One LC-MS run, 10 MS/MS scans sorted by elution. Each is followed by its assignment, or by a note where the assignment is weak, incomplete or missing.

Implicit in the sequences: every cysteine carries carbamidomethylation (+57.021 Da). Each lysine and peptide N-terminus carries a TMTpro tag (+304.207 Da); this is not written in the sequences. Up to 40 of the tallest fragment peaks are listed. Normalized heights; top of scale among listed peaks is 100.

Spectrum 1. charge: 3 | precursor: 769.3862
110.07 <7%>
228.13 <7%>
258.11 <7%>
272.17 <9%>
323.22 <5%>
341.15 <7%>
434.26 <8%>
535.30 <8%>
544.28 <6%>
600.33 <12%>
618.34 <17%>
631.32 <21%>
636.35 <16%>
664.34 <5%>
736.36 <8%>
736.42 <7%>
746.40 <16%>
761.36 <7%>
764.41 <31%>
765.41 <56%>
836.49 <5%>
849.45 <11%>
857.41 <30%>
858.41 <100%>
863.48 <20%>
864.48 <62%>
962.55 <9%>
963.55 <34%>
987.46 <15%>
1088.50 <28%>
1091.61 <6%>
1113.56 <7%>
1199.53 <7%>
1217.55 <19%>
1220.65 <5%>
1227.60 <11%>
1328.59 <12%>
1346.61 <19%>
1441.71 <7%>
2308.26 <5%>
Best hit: ETTQVVQETEPESGSQPR
Confidence: confident
Alternatives: n/a
Theoretical neutral mass: 2305.1358 Da | Bond coverage: 10 of 17 | Order not fixed by the main ion series: Q7-E10, P11-E12, G14-Q16, P17-R18
Annotation:
mz,ion
272.17,y2
434.26,b1
535.30,b2
544.28,y5
618.34,b3-H2O
631.32,y6
636.35,b3
736.42,a4
746.40,b4-H2O
764.41,b4
857.41,y8
863.48,b5
962.55,b6

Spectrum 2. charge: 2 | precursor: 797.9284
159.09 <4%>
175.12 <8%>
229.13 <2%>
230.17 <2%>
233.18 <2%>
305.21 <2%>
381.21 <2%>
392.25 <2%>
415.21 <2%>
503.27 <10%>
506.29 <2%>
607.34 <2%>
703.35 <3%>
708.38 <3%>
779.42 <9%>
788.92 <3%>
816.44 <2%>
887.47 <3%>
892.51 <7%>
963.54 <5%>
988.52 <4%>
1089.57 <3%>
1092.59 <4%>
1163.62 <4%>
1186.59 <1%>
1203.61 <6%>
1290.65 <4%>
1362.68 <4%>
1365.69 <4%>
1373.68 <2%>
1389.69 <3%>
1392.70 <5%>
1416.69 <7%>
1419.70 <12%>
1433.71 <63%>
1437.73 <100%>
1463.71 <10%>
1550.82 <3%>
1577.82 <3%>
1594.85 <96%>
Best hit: SNTTAIAEAWAR
Confidence: confident
Alternatives: n/a
Theoretical neutral mass: 1593.8436 Da | Bond coverage: 10 of 11 | Order not fixed by the main ion series: W10-A11
Annotation:
mz,ion
159.09,imm. W
175.12,y1
229.13,y2-NH3
305.21,cleaved tag
392.25,b1
415.21,y3-NH3
503.27,y4
506.29,b2
607.34,b3
703.35,y6
708.38,b4
779.42,b5
788.92,prec-H2O(2+)
816.44,y7
887.47,y8
892.51,b6
963.54,b7
988.52,y9
1089.57,y10
1092.59,b8
1163.62,b9
1186.59,y11-NH3
1203.61,y11
1594.85,prec

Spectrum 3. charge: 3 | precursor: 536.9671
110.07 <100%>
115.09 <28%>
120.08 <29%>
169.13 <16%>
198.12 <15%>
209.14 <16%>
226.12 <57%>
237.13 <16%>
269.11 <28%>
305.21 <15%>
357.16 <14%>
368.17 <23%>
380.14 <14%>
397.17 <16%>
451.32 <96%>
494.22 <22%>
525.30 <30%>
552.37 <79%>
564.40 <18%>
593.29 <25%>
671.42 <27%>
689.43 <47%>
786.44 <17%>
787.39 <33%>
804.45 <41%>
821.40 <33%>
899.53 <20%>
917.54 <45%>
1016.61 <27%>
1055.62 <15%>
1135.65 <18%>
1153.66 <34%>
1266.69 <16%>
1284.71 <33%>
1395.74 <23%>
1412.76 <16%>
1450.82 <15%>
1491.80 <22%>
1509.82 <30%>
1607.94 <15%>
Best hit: GYFDEQLK isolated at M+1
Confidence: fairly confident
Alternatives: GYFDEQ[Deamidated]LK (doubtful)
Theoretical neutral mass: 1606.8852 Da | Bond coverage: 4 of 7 | Taxon: Rattus norvegicus | Order not fixed by the main ion series: G1-Y2, F3-D4, E5-Q6
Annotation (first sequence):
mz,ion
120.08,imm. F
305.21,cleaved tag
451.32,y1
525.30,b2
564.40,y2
787.39,b4
804.45,prec(2+)

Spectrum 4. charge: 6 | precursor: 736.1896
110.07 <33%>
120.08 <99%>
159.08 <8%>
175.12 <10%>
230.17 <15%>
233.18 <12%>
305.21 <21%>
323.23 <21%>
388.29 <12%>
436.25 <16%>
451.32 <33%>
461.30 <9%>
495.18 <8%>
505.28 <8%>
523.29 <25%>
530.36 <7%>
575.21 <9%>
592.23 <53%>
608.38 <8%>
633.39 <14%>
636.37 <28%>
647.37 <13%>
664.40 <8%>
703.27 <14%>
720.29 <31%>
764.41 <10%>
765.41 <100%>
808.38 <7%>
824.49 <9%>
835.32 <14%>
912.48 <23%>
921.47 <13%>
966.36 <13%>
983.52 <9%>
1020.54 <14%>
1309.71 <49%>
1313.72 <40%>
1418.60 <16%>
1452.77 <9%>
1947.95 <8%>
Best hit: MSLEFATGDGTQPN[Deamidated]GGLSHTGTPKPAGVQMDQPCCR
Confidence: fairly confident
Alternatives: n/a
Theoretical neutral mass: 4411.0951 Da | Bond coverage: 14 of 35 | Taxon: Rattus norvegicus | Order not fixed by the main ion series: T7-T22, P23-K24, P25-Q29
Annotation:
mz,ion
110.07,imm. H
120.08,imm. F
159.08,internal TG
175.12,y1
305.21,cleaved tag
436.25,b1
495.18,y3
505.28,b2-H2O
523.29,b2
530.36,internal PK
575.21,y4-NH3
592.23,y4
608.38,a3
636.37,b3
703.27,y5-NH3
720.29,y5
765.41,b4
835.32,y6
912.48,b5
966.36,y7
983.52,b6
1418.60,y12
1947.95,y14

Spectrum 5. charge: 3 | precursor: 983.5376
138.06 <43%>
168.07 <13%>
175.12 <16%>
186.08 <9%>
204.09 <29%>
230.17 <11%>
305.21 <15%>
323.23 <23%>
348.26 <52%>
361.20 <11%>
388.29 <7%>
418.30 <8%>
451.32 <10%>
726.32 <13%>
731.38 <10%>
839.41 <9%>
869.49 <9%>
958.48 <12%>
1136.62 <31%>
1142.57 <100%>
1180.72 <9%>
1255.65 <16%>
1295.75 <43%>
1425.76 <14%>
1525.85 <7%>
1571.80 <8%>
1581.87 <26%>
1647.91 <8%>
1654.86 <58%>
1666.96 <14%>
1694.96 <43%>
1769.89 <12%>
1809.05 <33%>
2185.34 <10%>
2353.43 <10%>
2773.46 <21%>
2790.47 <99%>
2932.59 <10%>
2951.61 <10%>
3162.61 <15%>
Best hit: LENSKN[Deamidated]GTAGLIPSPELQEWR
Confidence: doubtful
Alternatives: n/a
Annotation:
mz,ion
175.12,y1
305.21,cleaved tag
361.20,y2
418.30,b1
731.38,y5
1180.72,b5
1295.75,b6
1581.87,b10
1666.96,a11
1694.96,b11

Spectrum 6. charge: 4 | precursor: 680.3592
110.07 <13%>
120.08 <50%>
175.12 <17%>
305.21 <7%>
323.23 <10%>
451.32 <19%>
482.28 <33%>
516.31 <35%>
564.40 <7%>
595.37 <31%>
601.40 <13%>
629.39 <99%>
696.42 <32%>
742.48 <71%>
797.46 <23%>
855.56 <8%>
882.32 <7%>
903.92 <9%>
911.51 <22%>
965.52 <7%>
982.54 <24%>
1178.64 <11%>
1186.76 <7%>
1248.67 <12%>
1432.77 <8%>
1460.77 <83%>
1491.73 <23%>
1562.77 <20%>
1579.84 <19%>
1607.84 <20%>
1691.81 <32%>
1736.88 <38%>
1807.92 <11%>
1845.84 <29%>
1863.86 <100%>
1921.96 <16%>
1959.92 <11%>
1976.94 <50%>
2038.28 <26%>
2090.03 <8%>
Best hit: PGGLLLGDEAPNFEANTTIGHIR plus a sodium ion in place of a proton (+21.982 Da), site not determined
Confidence: fairly confident
Alternatives: n/a
Taxon: Rattus norvegicus
Annotation:
mz,ion
110.07,imm. H
120.08,imm. F
175.12,y1
305.21,cleaved tag
482.28,y4
516.31,b3
595.37,y5
601.40,a4
629.39,b4
696.42,y6
742.48,b5
797.46,y7
855.56,b6
903.92,y16(2+)
911.51,y8
965.52,y9-NH3
982.54,y9
1178.64,b9
1432.77,a12
1460.77,b12
1579.84,a13
1607.84,b13
1691.81,y15
1736.88,b14
1807.92,b15
1845.84,y17-H2O
1863.86,y17
1921.96,b16
1959.92,y18-NH3
1976.94,y18
2090.03,y19

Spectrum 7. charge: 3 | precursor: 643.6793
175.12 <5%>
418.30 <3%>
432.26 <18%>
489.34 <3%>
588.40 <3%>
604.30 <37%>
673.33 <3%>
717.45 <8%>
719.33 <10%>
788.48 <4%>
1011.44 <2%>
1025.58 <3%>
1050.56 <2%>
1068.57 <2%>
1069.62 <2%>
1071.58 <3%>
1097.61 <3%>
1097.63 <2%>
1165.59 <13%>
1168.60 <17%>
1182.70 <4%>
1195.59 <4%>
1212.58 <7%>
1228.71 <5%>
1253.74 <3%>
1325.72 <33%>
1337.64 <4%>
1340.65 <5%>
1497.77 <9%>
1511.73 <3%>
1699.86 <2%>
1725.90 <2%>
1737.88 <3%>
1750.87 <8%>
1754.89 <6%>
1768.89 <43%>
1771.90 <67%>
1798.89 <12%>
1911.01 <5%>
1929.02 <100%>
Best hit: unassigned

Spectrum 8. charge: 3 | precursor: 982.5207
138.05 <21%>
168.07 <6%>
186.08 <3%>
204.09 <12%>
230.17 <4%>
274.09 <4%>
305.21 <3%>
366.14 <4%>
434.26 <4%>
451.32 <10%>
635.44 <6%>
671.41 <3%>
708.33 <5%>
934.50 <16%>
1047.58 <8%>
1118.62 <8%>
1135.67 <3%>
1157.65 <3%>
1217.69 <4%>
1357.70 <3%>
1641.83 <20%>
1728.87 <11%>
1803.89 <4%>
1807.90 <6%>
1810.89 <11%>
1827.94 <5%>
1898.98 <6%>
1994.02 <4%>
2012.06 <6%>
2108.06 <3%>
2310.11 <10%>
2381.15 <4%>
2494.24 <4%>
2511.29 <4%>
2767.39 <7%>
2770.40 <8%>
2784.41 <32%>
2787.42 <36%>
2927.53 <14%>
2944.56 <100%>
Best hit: ENCLILAVSPANSDLANSDALK + a sodium ion in place of a proton (+21.982 Da) (site open)
Confidence: tentative
Alternatives: n/a
Annotation:
mz,ion
305.21,cleaved tag
434.26,b1
451.32,y1
635.44,y3
708.33,b3
934.50,b5
1047.58,b6
1118.62,b7
1135.67,y8
1217.69,b8
1641.83,y13
1728.87,y14
1810.89,b14
1827.94,y15
1898.98,y16
2012.06,y17

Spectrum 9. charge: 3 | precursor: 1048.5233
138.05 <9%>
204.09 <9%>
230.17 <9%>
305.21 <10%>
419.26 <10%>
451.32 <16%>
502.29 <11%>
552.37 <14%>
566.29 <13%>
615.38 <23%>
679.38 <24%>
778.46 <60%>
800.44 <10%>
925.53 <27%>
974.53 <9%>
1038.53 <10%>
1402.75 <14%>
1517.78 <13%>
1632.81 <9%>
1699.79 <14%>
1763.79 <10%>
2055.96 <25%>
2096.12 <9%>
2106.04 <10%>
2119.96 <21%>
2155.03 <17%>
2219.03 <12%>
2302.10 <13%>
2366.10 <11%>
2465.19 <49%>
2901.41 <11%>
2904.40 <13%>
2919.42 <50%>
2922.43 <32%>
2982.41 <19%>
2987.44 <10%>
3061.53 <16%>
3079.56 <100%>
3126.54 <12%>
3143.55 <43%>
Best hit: NM[Oxidation]IPFDQMTIDDLNEVFPETK + a sodium ion in place of a proton (+21.982 Da) (site open)
Confidence: fairly confident
Alternatives: n/a
Taxon: Rattus norvegicus
Annotation:
mz,ion
305.21,cleaved tag
419.26,b1
451.32,y1
502.29,b2-CH4SO
552.37,y2
566.29,b2
615.38,b3-CH4SO
679.38,b3
778.46,y4
925.53,y5
974.53,b6-CH4SO
1038.53,b6
1632.81,y11
1699.79,b12-CH4SO
1763.79,b12
2055.96,b15-CH4SO
2106.04,y15
2119.96,b15
2155.03,b16-CH4SO
2219.03,b16
2302.10,b17-CH4SO
2366.10,b17
2465.19,y18
3143.55,prec

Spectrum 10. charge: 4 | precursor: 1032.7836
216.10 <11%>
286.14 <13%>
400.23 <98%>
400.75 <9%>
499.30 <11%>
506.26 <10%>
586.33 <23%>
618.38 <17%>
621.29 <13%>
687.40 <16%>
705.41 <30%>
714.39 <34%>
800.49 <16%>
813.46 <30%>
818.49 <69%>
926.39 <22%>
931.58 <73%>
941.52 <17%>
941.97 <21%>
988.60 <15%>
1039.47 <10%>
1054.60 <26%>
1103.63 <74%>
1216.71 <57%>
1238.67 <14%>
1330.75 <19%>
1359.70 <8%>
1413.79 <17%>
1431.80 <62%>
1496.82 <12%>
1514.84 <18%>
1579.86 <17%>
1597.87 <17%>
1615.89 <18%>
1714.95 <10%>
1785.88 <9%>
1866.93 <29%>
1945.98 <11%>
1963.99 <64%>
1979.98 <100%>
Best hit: EALSIIGDINTTTVSTPMPPPVDDSW[Dioxidation]LQVQSVPAGR
Confidence: fairly confident
Alternatives: n/a
Theoretical neutral mass: 4127.1057 Da | Bond coverage: 20 of 35 | Taxon: Rattus norvegicus | Order not fixed by the main ion series: E1-L3, T12-M18, P21-D24, S25-W26, P33-R36
Annotation:
mz,ion
216.10,internal NT
286.14,internal IGD
400.23,y4
499.30,y5
506.26,internal PPPVD
586.33,y6
618.38,b3
621.29,internal PPPVDD
687.40,b4-H2O
705.41,b4
714.39,y7
800.49,b5-H2O
813.46,y8
818.49,b5
931.58,b6
941.52,y9
941.97,y17(2+)
988.60,b7
1054.60,y10
1103.63,b8
1216.71,b9
1330.75,b10
1359.70,y12
1413.79,b11-H2O
1431.80,b11
1514.84,b12-H2O
1615.89,b13-H2O
1714.95,b14-H2O
1785.88,y16
1979.98,y18

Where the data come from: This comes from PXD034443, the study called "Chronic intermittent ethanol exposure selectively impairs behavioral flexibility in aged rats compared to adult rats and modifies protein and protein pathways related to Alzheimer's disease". The origin of the sample is Rattus norvegicus. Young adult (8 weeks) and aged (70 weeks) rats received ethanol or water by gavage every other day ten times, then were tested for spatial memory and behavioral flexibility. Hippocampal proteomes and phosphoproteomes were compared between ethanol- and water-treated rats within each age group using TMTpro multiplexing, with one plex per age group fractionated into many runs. The sample: material: hippocampus; time: aged (70 weeks old at start); tmt mix: ethanol gavage and water gavage rats; fraction: 1. Digestion protease: trypsin. What were the spectra measured on? Q Exactive HF.